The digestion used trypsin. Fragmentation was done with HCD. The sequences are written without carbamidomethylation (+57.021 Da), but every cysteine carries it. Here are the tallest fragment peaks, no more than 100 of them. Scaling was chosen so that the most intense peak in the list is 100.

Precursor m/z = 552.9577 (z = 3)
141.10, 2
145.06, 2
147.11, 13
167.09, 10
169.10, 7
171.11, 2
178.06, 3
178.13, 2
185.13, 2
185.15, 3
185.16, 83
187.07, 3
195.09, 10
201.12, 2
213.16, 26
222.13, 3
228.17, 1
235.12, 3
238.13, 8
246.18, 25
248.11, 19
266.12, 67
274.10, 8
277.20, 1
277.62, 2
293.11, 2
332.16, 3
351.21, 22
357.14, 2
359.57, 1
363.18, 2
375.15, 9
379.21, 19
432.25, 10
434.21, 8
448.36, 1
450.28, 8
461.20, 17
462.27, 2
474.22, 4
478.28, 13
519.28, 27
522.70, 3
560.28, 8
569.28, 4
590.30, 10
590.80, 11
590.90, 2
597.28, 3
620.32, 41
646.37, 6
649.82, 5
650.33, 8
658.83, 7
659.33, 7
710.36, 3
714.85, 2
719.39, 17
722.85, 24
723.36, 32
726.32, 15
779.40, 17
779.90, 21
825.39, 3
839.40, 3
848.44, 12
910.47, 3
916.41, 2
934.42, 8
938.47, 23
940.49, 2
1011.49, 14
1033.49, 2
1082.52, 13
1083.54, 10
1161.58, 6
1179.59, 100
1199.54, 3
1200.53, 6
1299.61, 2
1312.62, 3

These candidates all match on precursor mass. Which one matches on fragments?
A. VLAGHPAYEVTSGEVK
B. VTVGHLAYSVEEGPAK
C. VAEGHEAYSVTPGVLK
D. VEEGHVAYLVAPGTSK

It's A: VLAGHPAYEVTSGEVK. Matching the b and y ions to the spectrum gives 17 for A, 3 for B, 3 for C and 2 for D.

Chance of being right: 99%
What each peak is:
141.10 → int(PA-CO)
145.06 → int(SG)
147.11 → y1
167.09 → int(GH-CO)
169.10 → int(PA)
185.13 → int(LA)
185.16 → a2
187.07 → int(GE)
195.09 → int(GH)
201.12 → int(VT)
213.16 → b2
228.17 → y2-H2O
235.12 → int(HP)
246.18 → y2
266.12 → int(AGH)
274.10 → int(SGE)
293.11 → int(YE)
332.16 → int(PAY)
363.18 → int(AGHP)
375.15 → int(TSGE)
379.21 → int(LAGH)
432.25 → y4
450.28 → a5
461.20 → int(PAYE)
478.28 → b5
519.28 → y5
590.30 → y11 2+
590.80 → y11 2+ M+1
620.32 → y6
646.37 → b7
649.82 → y12-H2O 2+
650.33 → y12-H2O 2+ M+1
658.83 → y12 2+
659.33 → y12 2+ M+1
719.39 → y7
722.85 → y14 2+
723.36 → y14 2+ M+1
779.40 → y15 2+
779.90 → y15 2+ M+1
848.44 → y8
910.47 → a9
938.47 → b9
1011.49 → y9
1161.58 → y11-H2O
1179.59 → y11
1299.61 → y12-NH3